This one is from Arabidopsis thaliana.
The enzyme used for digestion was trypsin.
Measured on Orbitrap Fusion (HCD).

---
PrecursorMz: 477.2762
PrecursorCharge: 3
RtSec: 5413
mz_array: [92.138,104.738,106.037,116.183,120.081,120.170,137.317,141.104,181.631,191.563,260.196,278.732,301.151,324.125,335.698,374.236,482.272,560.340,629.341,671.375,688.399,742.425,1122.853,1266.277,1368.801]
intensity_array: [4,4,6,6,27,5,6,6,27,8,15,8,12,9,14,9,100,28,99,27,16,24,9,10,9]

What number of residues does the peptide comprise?
12 amino acid residues.

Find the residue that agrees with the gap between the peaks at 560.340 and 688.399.
The distance between the peaks is 128.059, which fits the residue mass of glutamine (Q), 128.059.

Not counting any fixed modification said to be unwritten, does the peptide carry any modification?
None.

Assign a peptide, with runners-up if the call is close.
RLPDFLQSVNLK - 0.99

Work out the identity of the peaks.
  260.20 y2
  374.24 y3
  560.34 y5
  688.40 y6
  482.27 b4
  629.34 b5
  742.43 b6
  671.38 y6-17
  335.70 y6-18^2
  301.15 int SVN
  120.08 Imm-F

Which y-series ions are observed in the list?
y2, y3, y5 and y6.

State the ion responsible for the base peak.
The signal at m/z 482.272 corresponds to b4, namely the first 4 residues (RLPD), charge 1+.

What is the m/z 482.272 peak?
m/z 482.272: b4, the first 4 residues (RLPD), charge 1+.